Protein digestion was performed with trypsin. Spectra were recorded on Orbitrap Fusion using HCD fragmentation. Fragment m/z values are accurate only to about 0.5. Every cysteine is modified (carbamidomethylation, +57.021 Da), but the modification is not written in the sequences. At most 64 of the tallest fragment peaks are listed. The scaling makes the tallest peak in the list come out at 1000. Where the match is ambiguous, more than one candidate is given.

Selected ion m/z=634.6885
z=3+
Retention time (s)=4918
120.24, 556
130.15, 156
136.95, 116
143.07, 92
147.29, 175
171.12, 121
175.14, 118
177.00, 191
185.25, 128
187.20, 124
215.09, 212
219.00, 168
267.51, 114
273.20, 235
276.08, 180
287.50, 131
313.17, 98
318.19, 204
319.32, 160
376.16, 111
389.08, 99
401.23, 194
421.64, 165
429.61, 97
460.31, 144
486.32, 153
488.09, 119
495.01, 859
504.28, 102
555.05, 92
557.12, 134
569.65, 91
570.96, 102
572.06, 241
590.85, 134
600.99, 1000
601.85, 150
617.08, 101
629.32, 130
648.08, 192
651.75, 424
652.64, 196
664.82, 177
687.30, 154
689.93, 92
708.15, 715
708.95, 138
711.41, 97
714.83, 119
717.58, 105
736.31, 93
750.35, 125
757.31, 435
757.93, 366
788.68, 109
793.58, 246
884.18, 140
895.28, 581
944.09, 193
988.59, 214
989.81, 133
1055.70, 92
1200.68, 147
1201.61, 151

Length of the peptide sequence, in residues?
Number of residues: 18.

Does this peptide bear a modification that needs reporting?
No, nothing to report.

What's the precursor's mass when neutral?
First m/z − 1.00728, then × 3: 1901.044 Da.

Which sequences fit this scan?
IGFAVLTPDPDRVVAGFK, probability 0.99

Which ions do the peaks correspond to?
ion	m/z
immonium F	120.24
y1-NH3	130.15
a2	143.07
y1	147.29
b2	171.12
b3	318.19
b4 or y7^2+	389.08
y11^3+	401.23
a5	460.31
y9^2+	495.01
y5-NH3	504.28
b11-H2O^2+	555.05
y11^2+	600.99
y12^2+	651.75
y13^2+	708.15
y14^2+	757.31
y17^2+	895.28
y9	988.59
y11	1200.68

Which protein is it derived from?
SMP-30/gluconolactonase/LRE family protein (KEC54_00075, A0AAX3WF97), residues 62 to 79 (shared; other genes: 2).

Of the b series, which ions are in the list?
b2 and b3.